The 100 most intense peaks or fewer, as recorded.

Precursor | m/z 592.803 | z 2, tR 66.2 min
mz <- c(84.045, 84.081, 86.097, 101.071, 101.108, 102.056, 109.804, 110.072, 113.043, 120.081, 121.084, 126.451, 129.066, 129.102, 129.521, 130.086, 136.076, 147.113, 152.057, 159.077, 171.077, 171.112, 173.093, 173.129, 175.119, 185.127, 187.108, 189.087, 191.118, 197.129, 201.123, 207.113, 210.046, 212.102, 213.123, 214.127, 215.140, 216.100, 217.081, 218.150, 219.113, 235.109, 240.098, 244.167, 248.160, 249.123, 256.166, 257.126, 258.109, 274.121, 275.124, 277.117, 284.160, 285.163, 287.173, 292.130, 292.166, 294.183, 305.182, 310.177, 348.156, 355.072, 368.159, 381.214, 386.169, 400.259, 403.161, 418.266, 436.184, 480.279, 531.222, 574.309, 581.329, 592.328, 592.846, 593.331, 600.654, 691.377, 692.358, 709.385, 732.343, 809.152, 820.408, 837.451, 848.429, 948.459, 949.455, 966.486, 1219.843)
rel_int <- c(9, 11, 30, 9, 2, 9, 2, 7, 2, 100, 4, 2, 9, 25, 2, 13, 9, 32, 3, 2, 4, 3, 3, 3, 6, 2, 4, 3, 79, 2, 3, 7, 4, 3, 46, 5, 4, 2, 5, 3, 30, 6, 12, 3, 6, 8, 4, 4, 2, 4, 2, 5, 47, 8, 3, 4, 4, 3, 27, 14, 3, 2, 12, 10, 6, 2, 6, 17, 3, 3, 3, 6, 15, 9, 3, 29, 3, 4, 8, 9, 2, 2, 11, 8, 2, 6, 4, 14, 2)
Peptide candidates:
1. AFEQQYLGTK	0.99
Molecular formula: C54H81N13O17
Matched intensity: 61%
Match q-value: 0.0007
From protein: Probable V-type proton ATPase subunit G (vha-10, P91303)
Location: 57-66
Protein's organism: Caenorhabditis elegans
Measured neutral mass: 1183.591 Da
Order taken from the database: A1-F2
Peak identities:
| m/z | ion |
|---|---|
| 84.045 | immonium E-H2O |
| 84.081 | immonium K-NH3 |
| 86.097 | immonium L/I |
| 101.071 | immonium Q |
| 101.108 | immonium K |
| 102.056 | immonium E |
| 120.081 | immonium F |
| 121.084 | immonium F M+1 |
| 129.102 | y1-H2O |
| 130.086 | y1-NH3 |
| 136.076 | immonium Y |
| 147.113 | y1 |
| 159.077 | internal GT |
| 171.112 | internal LG |
| 191.118 | a2 |
| 219.113 | b2 |
| 240.098 | internal EQ-H2O |
| 248.160 | y2 |
| 249.123 | internal FE-CO |
| 257.126 | internal QQ |
| 258.109 | internal EQ |
| 277.117 | internal FE |
| 287.173 | y3-H2O |
| 292.130 | internal QY |
| 305.182 | y3 |
| 348.156 | b3 |
| 368.159 | internal EQQ-H2O |
| 386.169 | internal EQQ |
| 400.259 | y4-H2O |
| 418.266 | y4 |
| 581.329 | y5 |
| 691.377 | y6-H2O |
| 692.358 | y6-NH3 |
| 709.385 | y6 |
| 837.451 | y7 |
| 966.486 | y8 |

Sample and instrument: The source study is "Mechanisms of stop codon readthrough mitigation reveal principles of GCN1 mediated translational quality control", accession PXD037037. Species listed for the study: Caenorhabditis elegans and Homo sapiens. Protease used: trypsin. The peptide ions were fragmented by HCD; the mass spectrometer was Q Exactive HF.